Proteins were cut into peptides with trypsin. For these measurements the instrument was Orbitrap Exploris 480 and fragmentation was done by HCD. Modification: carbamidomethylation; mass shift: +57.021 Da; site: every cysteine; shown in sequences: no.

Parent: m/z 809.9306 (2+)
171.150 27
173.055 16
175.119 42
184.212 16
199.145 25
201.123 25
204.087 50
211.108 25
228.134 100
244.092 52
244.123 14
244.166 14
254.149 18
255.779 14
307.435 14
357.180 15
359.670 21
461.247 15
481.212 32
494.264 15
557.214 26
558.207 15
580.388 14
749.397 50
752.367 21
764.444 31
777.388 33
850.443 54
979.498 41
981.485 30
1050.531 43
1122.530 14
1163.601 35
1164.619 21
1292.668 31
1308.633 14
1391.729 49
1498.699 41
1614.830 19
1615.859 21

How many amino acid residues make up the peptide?
The peptide has 14 residues.

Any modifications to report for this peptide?
Negative.

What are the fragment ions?
175.119,y(1)
211.108,b(2)-NH3
228.134,b(2)
357.180,internal QVE
461.247,y(4)
752.367,y(6)
979.498,y(8)
1050.531,y(9)
1292.668,y(11)
1391.729,y(12)

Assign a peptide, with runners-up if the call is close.
  VQVELAQVQYQASR (near certain)

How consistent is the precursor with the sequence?
The error is -0.5 ppm, given a calculated m/z of 809.9310.

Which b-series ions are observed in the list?
b2.